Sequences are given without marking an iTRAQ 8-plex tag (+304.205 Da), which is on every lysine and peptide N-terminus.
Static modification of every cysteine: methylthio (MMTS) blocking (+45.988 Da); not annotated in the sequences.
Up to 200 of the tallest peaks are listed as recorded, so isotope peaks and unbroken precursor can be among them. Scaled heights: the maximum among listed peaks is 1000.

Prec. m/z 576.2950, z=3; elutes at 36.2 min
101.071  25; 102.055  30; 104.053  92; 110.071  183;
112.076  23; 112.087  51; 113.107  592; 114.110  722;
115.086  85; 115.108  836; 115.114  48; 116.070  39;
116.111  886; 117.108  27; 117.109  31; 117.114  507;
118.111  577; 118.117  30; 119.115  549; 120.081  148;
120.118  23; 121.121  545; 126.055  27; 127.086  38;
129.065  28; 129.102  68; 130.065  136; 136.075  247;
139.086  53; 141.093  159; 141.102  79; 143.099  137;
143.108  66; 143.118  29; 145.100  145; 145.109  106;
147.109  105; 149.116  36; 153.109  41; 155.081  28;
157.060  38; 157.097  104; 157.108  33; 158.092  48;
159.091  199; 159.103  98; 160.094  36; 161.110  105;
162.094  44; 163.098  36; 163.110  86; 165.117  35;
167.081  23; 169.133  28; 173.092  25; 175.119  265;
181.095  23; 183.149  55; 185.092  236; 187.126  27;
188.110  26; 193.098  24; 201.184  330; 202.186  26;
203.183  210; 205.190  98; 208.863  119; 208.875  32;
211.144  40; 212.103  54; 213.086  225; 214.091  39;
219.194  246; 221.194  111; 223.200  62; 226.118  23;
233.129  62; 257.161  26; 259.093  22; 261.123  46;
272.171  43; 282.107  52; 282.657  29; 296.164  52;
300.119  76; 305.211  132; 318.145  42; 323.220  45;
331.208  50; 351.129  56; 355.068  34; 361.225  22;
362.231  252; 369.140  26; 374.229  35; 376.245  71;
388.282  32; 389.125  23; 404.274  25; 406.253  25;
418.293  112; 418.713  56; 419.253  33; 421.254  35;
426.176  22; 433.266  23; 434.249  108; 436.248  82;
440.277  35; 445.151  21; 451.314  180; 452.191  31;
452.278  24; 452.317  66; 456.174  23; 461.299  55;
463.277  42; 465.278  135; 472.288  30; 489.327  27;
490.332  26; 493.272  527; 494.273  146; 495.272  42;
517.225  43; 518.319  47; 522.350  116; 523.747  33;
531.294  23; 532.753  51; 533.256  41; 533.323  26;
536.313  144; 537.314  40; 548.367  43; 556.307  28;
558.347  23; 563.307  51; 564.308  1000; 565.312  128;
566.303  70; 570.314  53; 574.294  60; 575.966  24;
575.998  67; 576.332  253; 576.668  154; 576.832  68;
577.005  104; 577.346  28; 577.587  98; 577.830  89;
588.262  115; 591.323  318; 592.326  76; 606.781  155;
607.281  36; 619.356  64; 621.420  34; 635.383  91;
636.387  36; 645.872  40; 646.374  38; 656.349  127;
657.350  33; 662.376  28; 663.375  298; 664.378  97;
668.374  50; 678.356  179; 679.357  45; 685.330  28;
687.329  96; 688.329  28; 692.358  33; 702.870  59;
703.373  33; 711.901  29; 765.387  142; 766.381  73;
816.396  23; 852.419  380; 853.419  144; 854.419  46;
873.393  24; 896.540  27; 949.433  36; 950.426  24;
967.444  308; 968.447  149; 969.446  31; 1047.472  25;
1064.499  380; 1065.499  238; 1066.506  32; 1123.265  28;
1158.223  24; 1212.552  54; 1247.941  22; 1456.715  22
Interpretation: GMAVPDSSSPYGVR (99%)
Formula: C67[13C]7H119N20[15N]O24S | Monoisotopic mass: 1725.8663 Da | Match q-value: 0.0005 | Stretches of unproven order: P10-Y11, G12-V13
Assignments: 104.053 Imm-M, 112.087 Imm-R-NH3, 113.107 reporter, 114.110 reporter, 115.108 reporter, 115.114 reporter, 116.111 reporter, 117.108 reporter, 117.109 reporter, 117.114 reporter, 118.111 reporter, 118.117 reporter, 119.115 reporter, 120.118 reporter, 121.121 reporter, 129.102 GV-CO internal, 136.075 Imm-Y, 157.097 GV internal, 157.108 y1-H2O, 158.092 y1-NH3, 167.081 SP-H2O internal, 175.119 y1, 185.092 SP internal, 213.086 PD internal, 214.091 PD internal M+1, 233.129 PY-CO internal, 257.161 y2-NH3, 261.123 PY internal, 282.107 PDS-H2O internal, 296.164 y5++, 300.119 PDS internal, 305.211 tag ion, 318.145 PYG internal, 331.208 y3, 362.231 b1, 465.278 a2, 493.272 b2, 494.273 b2 M+1, 495.272 b2 M+2, 523.747 y10-H2O++, 532.753 y10++, 533.256 y10++ M+1, 536.313 a3, 537.314 a3 M+1, 564.308 b3, 565.312 b3 M+1, 574.294 y5-NH3, 591.323 y5, 592.326 y5 M+1, 635.383 a4, 636.387 a4 M+1, 663.375 b4, 664.378 b4 M+1, 678.356 y6, 679.357 y6 M+1, 765.387 y7, 852.419 y8, 853.419 y8 M+1, 854.419 y8 M+2, 949.433 y9-H2O, 967.444 y9, 968.447 y9 M+1, 969.446 y9 M+2, 1047.472 y10-NH3, 1064.499 y10, 1065.499 y10 M+1, 1066.506 y10 M+2

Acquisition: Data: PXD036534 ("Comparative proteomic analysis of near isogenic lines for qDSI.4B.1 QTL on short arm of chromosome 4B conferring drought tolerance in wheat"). The sample was taken from Triticum aestivum. Recorded for this sample: strain: near-isogenic line pair qDSI.4B.1-8; material: flag leaf; time: 7 days after anthesis; fraction: 8. Digestion protease: trypsin. The spectra were recorded on Q Exactive HF.